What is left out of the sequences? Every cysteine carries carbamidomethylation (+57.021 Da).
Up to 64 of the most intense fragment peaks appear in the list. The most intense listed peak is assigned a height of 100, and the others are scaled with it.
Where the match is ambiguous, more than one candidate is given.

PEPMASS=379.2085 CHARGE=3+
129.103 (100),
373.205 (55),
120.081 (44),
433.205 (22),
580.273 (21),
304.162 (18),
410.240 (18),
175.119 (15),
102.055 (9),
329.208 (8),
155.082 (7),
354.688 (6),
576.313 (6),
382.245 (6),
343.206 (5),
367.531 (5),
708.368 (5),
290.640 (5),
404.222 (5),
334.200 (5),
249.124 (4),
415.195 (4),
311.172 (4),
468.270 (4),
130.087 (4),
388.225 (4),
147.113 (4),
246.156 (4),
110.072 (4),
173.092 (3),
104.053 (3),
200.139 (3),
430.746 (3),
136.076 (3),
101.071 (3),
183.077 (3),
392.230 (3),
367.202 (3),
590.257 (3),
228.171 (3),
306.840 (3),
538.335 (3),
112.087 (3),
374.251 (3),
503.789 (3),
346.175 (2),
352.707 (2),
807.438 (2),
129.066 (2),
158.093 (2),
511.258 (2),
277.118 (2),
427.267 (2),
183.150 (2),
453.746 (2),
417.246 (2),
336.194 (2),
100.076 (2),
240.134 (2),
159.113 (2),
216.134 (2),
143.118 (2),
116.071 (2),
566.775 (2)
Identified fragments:
y1 +R: 175.119
y2 +E: 304.162
y3 +E: 433.205
y4 +F: 580.273
y4^2: 290.640
y5 +K: 708.368
y5^2: 354.688
y6 +V: 807.438
y6^2: 404.222
y7^2 +K: 468.270
y8^2 +A: 503.789
y8^3: 336.194
y1-17: 158.093
y3-18: 415.195
y5-17^2: 346.175
b2-18: 183.077
b3-18: 311.172
b4-18: 410.240
b5-18: 538.335
b6-18^2: 343.206
a1: 102.055
a2: 173.092
prec-18^3: 373.205
internal AK: 200.139
internal KV: 228.171
internal FE-28: 249.124
internal FE: 277.118
immonium R-17: 112.087
immonium F: 120.081
Proposed peptide: EAKVKFEER
Chance of being right: 99%
PTMs: none
Precursor error: +0.3 ppm
Intensity explained: 57%
Bond coverage: 8 of 8
Protein: Large ribosomal subunit protein eL27 (RPL27, P61353)
Neutral mass: 1134.604 Da

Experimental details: The sample under study is from Homo sapiens. The sample: strain: K562; material: cytoplasmic fraction; extract: total protein; method: nanoLC-MS/MS Q Exactive Plus, data-dependent. Digestion was done with trypsin. Fragmented by HCD.